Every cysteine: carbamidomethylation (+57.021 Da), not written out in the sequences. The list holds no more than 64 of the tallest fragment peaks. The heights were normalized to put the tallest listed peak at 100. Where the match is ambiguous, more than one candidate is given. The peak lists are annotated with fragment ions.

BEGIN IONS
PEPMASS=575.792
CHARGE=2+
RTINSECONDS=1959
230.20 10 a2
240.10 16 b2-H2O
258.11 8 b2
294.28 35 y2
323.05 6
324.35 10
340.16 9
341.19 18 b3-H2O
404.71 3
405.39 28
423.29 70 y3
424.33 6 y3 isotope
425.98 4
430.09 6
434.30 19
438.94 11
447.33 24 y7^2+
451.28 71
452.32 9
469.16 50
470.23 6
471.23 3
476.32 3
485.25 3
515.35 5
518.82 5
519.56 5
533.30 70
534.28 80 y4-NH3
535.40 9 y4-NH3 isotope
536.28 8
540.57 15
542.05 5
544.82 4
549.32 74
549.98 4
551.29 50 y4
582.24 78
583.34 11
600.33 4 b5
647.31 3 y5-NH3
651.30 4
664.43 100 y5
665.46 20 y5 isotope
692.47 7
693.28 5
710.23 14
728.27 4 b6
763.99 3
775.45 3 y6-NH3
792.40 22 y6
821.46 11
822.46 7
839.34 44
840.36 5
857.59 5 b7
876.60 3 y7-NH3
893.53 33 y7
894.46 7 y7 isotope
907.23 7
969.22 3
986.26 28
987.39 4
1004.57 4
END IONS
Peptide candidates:
- EQTQIQEFK (0.99)
Chemical formula: C50H79N13O18
Bond coverage: 6 of 8
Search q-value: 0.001
Specificity: one end was not made by the enzyme

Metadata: Material from Mus musculus was analysed. Recorded for this sample: material: heart ventricle lysate; treatment: anti-RyR2 antibody. Digestion was done with trypsin. Instrument = LTQ Orbitrap Discovery; fragmentation = CID. The fragment scans are low resolution (about ±0.5 m/z).